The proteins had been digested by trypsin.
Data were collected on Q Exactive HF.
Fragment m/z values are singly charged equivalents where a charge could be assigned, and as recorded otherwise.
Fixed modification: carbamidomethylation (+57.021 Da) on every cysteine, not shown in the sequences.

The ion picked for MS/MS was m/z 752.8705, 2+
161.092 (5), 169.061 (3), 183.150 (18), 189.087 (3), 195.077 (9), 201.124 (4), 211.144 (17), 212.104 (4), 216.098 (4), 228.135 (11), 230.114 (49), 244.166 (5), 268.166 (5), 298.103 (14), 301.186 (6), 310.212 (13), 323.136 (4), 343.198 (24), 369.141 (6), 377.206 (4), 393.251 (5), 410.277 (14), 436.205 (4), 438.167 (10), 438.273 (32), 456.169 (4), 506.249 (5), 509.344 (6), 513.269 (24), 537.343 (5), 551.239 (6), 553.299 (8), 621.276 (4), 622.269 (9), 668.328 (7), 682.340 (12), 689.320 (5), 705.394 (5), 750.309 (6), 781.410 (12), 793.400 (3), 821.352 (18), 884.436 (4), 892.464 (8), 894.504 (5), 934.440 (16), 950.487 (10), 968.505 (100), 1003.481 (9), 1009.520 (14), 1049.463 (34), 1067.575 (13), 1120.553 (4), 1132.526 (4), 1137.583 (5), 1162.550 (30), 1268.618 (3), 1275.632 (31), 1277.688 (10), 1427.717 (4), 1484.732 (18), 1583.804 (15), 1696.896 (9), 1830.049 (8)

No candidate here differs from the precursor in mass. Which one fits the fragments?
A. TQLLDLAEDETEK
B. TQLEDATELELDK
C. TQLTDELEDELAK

Answer: A, TQLLDLAEDETEK. Tally of matched b and y ions: 11 for A, 4 for B and 4 for C.

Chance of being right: 99%
Interpreted peaks:
ion	m/z
b2-H2O	212.104
b2	230.114
b3	343.198
y3	377.206
b4-H2O	438.273
y4	506.249
b5-H2O	553.299
y5	621.276
y6	750.309
y7	821.352
y8	934.440
y9	1049.463
y10	1162.550
y11	1275.632